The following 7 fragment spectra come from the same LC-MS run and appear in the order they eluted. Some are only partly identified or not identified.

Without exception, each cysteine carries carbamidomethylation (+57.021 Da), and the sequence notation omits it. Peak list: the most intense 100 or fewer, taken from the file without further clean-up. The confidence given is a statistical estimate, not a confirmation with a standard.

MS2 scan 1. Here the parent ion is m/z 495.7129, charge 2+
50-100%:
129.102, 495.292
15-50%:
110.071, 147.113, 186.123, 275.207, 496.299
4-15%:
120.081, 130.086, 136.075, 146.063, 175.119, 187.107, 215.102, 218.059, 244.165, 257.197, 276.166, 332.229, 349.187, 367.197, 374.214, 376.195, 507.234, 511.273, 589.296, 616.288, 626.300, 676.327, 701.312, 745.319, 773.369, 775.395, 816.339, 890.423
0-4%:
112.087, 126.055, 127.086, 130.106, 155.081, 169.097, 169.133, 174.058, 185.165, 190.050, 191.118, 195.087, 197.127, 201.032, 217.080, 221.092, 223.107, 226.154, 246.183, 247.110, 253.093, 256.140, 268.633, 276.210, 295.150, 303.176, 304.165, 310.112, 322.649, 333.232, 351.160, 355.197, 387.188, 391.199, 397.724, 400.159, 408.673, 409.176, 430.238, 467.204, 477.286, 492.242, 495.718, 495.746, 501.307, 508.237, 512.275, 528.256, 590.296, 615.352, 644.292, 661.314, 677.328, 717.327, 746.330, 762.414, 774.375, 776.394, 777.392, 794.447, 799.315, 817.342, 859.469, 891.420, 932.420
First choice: GCFDHAQR (high, 98%)
Modifications: only the fixed ones
Neutral mass: 989.411 Da
Fragment annotation: H immonium (110.071), y(1) (175.119), y(4) (511.273), F immonium (120.081), y(6) (773.369), y(5) (626.300), y(3) (374.214), b(2) (218.059), y(4)²⁺ (256.140), y(6) 13C (774.375), y(6)²⁺ (387.188), y(2) (303.176), y(4) 13C (512.275), R-NH3 immonium (112.087), y(7)²⁺ (467.204)

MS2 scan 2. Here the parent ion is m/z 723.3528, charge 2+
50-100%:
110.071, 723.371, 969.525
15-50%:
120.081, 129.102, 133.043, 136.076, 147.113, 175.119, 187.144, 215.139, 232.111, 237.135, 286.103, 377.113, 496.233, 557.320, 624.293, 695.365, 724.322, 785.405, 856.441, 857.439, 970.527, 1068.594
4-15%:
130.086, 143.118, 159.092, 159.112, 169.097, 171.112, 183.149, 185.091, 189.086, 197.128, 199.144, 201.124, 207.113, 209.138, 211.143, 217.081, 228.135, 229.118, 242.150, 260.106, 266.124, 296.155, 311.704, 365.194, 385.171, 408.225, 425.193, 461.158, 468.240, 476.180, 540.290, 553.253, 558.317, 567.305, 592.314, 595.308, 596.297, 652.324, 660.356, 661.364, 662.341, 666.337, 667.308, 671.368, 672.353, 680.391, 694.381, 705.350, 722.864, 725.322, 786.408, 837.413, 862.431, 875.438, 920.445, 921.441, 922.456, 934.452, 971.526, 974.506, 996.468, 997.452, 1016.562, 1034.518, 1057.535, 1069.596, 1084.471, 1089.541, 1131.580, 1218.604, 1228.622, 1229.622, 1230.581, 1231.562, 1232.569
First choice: SECVLANNPWVR as its M+1 isotope (high, 99%)
Modifications: only the fixed ones
Neutral mass: 1444.691 Da (M+1 peak)
Fragment annotation: y(8) (969.525), y(7) (856.441), C(cam) immonium (133.043), y(8) 13C (970.527), b(3) (377.113), y(1) (175.119), y(6) (785.405), y(7) 13C (857.439), y(4) (557.320), y(9) (1068.594), b(2) (217.081), W immonium (159.092), y(9) 13C (1069.596), y(5) (671.368), a(2) (189.086), y(6) 13C (786.408), y(8) 13C2 (971.526), y(10) (1228.622), y(4)-NH3 (540.290), b(4) (476.180), y(10) 13C (1229.622)

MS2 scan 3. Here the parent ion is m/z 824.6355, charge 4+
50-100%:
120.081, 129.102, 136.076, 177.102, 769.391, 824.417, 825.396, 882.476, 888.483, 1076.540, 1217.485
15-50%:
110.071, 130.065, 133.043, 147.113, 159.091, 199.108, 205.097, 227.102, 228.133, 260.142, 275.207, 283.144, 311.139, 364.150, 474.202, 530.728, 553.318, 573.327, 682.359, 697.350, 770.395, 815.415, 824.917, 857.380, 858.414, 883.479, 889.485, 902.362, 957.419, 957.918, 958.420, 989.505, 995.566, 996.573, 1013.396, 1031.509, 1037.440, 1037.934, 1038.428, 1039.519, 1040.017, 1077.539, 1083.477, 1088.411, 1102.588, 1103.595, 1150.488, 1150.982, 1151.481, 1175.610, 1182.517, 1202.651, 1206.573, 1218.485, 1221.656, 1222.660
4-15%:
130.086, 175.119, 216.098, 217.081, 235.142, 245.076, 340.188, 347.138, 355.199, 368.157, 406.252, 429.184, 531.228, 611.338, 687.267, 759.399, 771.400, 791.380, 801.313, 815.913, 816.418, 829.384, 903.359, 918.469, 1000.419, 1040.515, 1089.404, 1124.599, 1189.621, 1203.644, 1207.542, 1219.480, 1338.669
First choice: GFSEEHNTWEPEKNLDCPELISEFMKK as its M+1 isotope (high, 99%)
Modifications: only the fixed ones
Neutral mass: 3294.513 Da (M+1 peak)
Fragment annotation: y(6) (769.391), y(1)-H2O (129.102), F immonium (120.081), y(7) (882.476), a(2) (177.102), b(10) (1217.485), y(6) 13C (770.395), y(8) (995.566), b(10) 13C (1218.485), y(7) 13C (883.479), b(16)²⁺ 13C (957.918), W immonium (159.091), b(16)²⁺ (957.419), b(17)²⁺ 13C (1037.934), internal FSE (364.150), b(8) (902.362), y(1) (147.113), C(cam) immonium (133.043), b(19)²⁺ 13C (1150.982), y(10) (1221.656), y(4) (553.318), internal PEKNLD (697.350), y(2) (275.207), y(17)²⁺ 13C (1040.017), y(8) 13C (996.573), b(17)²⁺ (1037.440), H immonium (110.071), b(2) (205.097), b(16)²⁺ 13C2 (958.420), b(19)²⁺ (1150.488), y(5) (682.359), y(10) 13C (1222.660), b(17)²⁺ 13C2 (1038.428), y(17)²⁺ (1039.519), b(19)²⁺ 13C2 (1151.481), y(6) 13C2 (771.400), b(7) (801.313), y(10)²⁺ (611.338), y(1)-NH3 (130.086), b(10) 13C2 (1219.480), y(17)²⁺ 13C2 (1040.515), b(6) (687.267), internal PEL (340.188), internal PEK (355.199), y(3) (406.252), y(9) (1124.599), b(8) 13C (903.359)

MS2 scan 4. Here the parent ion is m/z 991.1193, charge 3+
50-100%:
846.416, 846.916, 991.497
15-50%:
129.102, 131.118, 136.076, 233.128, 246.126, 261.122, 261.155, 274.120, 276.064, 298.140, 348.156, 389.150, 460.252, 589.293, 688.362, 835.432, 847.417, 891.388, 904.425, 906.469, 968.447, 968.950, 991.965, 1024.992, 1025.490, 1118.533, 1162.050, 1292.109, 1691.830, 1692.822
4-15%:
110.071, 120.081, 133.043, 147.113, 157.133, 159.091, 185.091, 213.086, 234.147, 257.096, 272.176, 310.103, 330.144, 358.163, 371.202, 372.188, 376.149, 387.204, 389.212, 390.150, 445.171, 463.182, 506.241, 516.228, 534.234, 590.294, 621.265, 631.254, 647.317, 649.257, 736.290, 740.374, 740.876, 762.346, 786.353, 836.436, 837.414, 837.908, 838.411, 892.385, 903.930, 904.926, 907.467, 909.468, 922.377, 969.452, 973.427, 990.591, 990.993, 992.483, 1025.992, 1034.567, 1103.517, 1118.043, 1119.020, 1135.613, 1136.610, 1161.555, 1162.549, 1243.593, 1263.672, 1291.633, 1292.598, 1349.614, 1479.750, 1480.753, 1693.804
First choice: ICDPYSWLEDPDSEQTKAFVEAQNK as its M+1 isotope (high, 99%)
Modifications: only the fixed ones
Neutral mass: 2970.336 Da (M+1 peak)
Fragment annotation: y(15)²⁺ (846.416), y(15)²⁺ 13C (846.916), b(2) (274.120), internal CD (276.064), b(3) (389.150), y(4) (460.252), internal PY-CO (233.128), y(18)²⁺ 13C (1025.490), y(5) (589.293), y(8) (906.469), internal PYS (348.156), y(2) (261.155), y(1)-H2O (129.102), y(15)²⁺ 13C2 (847.417), y(18)²⁺ (1024.992), Y immonium (136.076), y(20)²⁺ 13C (1162.050), y(7) (835.432), y(15) (1691.830), y(6) (688.362), y(15) 13C (1692.822), y(17)²⁺ 13C (968.950), a(2) (246.126), y(16)²⁺ 13C (904.425), internal PY (261.122), y(17)²⁺ (968.447), internal DP (213.086), y(20)²⁺ 13C2 (1162.549), y(16)²⁺ (903.930), y(19)²⁺ (1118.043), y(20)²⁺ (1161.555), b(5)-H2O (631.254), y(8) 13C (907.467), y(18)²⁺ 13C2 (1025.992), y(10) (1135.613), internal DPYS (463.182), y(17)²⁺ 13C2 (969.452), y(13)²⁺ (740.374), y(9) (1034.567), internal DPY (376.149), y(3)-NH3 (372.188), y(1) (147.113), internal PYS-H2O (330.144), y(7) 13C (836.436), b(5) (649.257), internal PYSW (534.234), W immonium (159.091), y(15)-NH3²⁺ (837.908), y(16)²⁺ 13C2 (904.926), y(3) (389.212), F immonium (120.081), y(13)²⁺ 13C (740.876), b(3) 13C (390.150), b(7) (922.377), y(13) (1479.750), internal SWL (387.204), C(cam) immonium (133.043), internal PYSWL (647.317), y(10) 13C (1136.610), y(11) (1263.672), y(5) 13C (590.294), b(6) (736.290), internal DP-CO (185.091), y(15)-NH3²⁺ 13C (838.411), internal LED (358.163), y(15)-H2O²⁺ (837.414), y(13) 13C (1480.753), y(3)-H2O (371.202)

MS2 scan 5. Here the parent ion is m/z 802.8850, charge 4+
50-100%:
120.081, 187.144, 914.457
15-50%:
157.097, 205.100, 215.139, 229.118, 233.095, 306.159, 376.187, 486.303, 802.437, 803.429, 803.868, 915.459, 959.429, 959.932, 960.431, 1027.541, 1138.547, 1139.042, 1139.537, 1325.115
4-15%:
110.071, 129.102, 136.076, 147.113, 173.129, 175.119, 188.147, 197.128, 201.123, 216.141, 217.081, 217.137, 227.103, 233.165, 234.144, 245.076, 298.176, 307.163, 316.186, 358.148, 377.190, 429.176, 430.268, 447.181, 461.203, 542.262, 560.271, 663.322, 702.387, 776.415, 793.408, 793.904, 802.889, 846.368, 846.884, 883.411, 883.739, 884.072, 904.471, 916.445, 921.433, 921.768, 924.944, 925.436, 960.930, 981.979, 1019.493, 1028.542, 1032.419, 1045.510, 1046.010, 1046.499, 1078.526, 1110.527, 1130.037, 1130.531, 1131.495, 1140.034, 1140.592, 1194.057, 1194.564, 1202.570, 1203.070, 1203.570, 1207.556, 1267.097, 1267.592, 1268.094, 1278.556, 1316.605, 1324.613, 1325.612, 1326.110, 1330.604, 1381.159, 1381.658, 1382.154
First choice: TITMLDEQGEQLNRIEEGMDQINKDMR as its M+1 isotope (high, 99%)
Modifications: none
Neutral mass: 3207.511 Da (M+1 peak)
Fragment annotation: a(2) (187.144), y(2) (306.159), b(2) (215.139), y(19)²⁺ 13C (1139.042), y(19)²⁺ (1138.547), y(19)²⁺ 13C2 (1139.537), y(22)²⁺ 13C (1325.115), b(3) (316.186), y(22)²⁺ 13C2 (1325.612), y(23)²⁺ 13C (1381.658), y(22)²⁺ (1324.613), y(5) (663.322), y(1) (175.119), a(2) 13C (188.147), y(20)²⁺ 13C (1203.070), b(3)-H2O (298.176), y(7) (904.471), y(21)²⁺ 13C (1267.592), y(17)²⁺ 13C (1046.010), y(22)³⁺ 13C (883.739), y(23)²⁺ 13C2 (1382.154), y(17)²⁺ (1045.510), y(20)²⁺ (1202.570), y(19)²⁺ 13C3 (1140.034), y(20)-NH3²⁺ 13C (1194.564), y(23)²⁺ (1381.159), y(20)²⁺ 13C2 (1203.570), y(22)²⁺ 13C3 (1326.110), y(2) 13C (307.163), y(22)³⁺ (883.411), y(21)²⁺ (1267.097), y(8) (1019.493), y(21)²⁺ 13C2 (1268.094), b(2)-H2O (197.128), y(6) (776.415), y(20)-NH3²⁺ (1194.057), y(22)³⁺ 13C2 (884.072), y(19)-NH3²⁺ (1130.037), y(19)-NH3²⁺ 13C (1130.531), y(10) (1207.556), y(15)²⁺ (924.944), b(2) 13C (216.141)

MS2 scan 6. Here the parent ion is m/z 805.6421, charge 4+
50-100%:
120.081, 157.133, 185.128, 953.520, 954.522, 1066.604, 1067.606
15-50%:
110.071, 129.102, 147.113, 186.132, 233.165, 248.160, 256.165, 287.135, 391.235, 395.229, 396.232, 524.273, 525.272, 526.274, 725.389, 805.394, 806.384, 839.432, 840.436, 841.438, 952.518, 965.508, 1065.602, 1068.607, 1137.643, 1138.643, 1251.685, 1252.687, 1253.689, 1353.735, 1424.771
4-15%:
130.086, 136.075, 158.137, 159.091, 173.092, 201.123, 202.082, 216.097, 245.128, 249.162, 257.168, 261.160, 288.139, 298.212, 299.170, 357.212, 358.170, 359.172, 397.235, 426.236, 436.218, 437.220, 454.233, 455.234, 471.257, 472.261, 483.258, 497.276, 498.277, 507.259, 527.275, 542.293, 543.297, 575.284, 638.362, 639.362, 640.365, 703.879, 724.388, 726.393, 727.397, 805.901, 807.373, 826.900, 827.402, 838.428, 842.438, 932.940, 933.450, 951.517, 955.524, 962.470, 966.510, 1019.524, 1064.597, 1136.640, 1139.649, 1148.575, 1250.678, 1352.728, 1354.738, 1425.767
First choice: ALLFSNNSQELHPDPFQAEDPFKSDPFK as its M+1 isotope (medium, 80%); anything else (very low, 20%)
Neutral mass: 3218.539 Da (M+1 peak)
Fragment annotation: b(2) (185.128), a(2) (157.133), F immonium (120.081), precursor⁴⁺ (805.394), y(3) (391.235), y(1)-H2O (129.102), b(2) 13C (186.132), y(1) (147.113), y(8) (965.508), H immonium (110.071), b(3) (298.212), a(2) 13C (158.137), y(5)-H2O (575.284), y(1)-NH3 (130.086), y(8) 13C (966.510), y(16)²⁺ (932.940), y(14)²⁺ (826.900), y(8)²⁺ (483.258), y(14)²⁺ 13C (827.402)

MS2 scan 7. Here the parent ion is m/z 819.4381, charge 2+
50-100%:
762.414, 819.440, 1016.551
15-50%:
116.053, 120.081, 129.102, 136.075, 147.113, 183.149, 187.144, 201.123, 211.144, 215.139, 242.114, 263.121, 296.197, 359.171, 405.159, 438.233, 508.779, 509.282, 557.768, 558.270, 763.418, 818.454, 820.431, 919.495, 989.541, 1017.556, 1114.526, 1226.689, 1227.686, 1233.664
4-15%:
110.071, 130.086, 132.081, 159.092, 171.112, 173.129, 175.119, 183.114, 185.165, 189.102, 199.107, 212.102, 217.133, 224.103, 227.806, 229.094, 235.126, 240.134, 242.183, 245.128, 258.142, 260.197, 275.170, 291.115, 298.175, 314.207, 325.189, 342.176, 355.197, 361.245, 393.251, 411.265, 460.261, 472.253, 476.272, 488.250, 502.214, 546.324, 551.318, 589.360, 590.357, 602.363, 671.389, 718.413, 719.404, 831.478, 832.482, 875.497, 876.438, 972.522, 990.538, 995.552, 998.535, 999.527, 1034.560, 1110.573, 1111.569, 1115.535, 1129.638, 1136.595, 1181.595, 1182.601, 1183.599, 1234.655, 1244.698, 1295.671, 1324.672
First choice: ISLPLPTFS(ph)SLNLR (fairly high, 85%); ISLPLPT(ph)FSSLNLR (very low, 10%)
Modifications: phosphorylation on S9
Neutral mass: 1636.862 Da
Fragment annotation, taking the likeliest candidate: y(9)-H3PO4 (1016.551), precursor²⁺ (819.440), y(9)²⁺ (557.768), y(9)-H3PO4²⁺ (508.779), y(11)-H3PO4 (1226.689), F immonium (120.081), y(9)-H3PO4 13C (1017.556), y(9) (1114.526), y(11)-H3PO4 13C (1227.686), y(9)²⁺ 13C (558.270), y(8)-H3PO4 (919.495), b(2) (201.123), y(9)-H3PO4²⁺ 13C (509.282), b(3)-H2O (296.197), y(9) 13C (1115.535), y(1) (175.119), y(5) (602.363), b(3) (314.207), internal SLP (298.175), b(4)-H2O (393.251), y(6)-H3PO4 (671.389), b(2)-H2O (183.114), b(4) (411.265), a(2) (173.129), y(11) (1324.672), y(10)-H3PO4 (1129.638)

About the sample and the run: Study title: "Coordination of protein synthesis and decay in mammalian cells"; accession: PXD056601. Sample from Mus musculus. The study asks how changes in global protein synthesis rates alter protein degradation and dilution rates in mammalian cells. It combines live-cell imaging and modelling with label-free proteomics of mouse fibroblasts (NIH/3T3) and mouse embryonic stem cells (CGR8) treated with cycloheximide or DMSO vehicle. Digestion protease: trypsin. Note that the data were acquired on Orbitrap Exploris 480 with HCD fragmentation.